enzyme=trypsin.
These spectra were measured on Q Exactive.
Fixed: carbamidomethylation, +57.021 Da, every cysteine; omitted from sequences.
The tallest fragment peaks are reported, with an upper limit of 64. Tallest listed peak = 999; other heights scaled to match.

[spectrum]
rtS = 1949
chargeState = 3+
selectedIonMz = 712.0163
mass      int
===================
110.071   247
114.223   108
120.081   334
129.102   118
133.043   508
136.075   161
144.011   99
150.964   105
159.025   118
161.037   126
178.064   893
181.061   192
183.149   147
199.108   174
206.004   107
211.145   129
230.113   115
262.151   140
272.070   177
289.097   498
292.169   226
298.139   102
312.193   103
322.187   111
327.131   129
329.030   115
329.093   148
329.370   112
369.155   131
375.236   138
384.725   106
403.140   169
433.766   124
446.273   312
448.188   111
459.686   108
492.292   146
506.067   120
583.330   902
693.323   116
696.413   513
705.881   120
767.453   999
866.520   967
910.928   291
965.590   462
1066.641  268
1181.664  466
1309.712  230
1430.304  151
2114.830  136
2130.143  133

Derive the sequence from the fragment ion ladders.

Given a precursor m/z of 712.0163 and a charge of 3+, the neutral mass equals 2133.027 Da.

y ions: C-terminus first, starting mass water plus a proton (19.018):
y2 262.151: +243.133 = a gap consistent with D + K, or R + S
y3 375.236: +113.085 = L/I
y4 446.273: +71.037 = A
y5 583.330: +137.057 = H
y6 696.413: +113.083 = L/I
y7 767.453: +71.040 = A
y8 866.520: +99.067 = V
y9 965.590: +99.070 = V
y10 1066.641: +101.051 = T
y11 1181.664: +115.023 = D
y12 1309.712: +128.048 = Q
What remains between the final y ion and the whole peptide (MH+)? 824.32 = an open gap

b ions: N-terminus first, starting mass one proton (1.007):
b2 289.097: +288.090 = a gap consistent with C(+57.02) + Q
b ion 403.140: +114.043 = a gap consistent with N, or G + G

Across the two ladders, b 403.140 to the complement of y 1309.712: 422.19 = an open gap

That gives <288.090><114.043><422.19>QDTVVALHAL<243.133>; these steps do not settle the rest. L stands for leucine or isoleucine, which have the same mass.

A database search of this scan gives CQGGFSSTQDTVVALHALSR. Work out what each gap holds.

C[Carbamidomethyl]Q weighs 288.089, for the gap of 288.090.
GG weighs 114.043, for the gap of 114.043.
FSST weighs 422.180, for the gap of 422.19.
SR weighs 243.133, for the gap of 243.133.
The peptide's calculated mass is 2133.027 Da.

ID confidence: firm
Assignments:
262.151 y2
375.236 y3
446.273 y4
583.330 y5
292.169 y5^2+
696.413 y6
767.453 y7
866.520 y8
433.766 y8^2+
965.590 y9
1066.641 y10
1181.664 y11
1309.712 y12
705.881 y13^2+
289.097 b2
403.140 b4
272.070 b2-NH3
329.093 b3-NH3
133.043 a1
230.113 internal-TQ
322.187 internal-ALH
110.071 Imm-H
120.081 Imm-F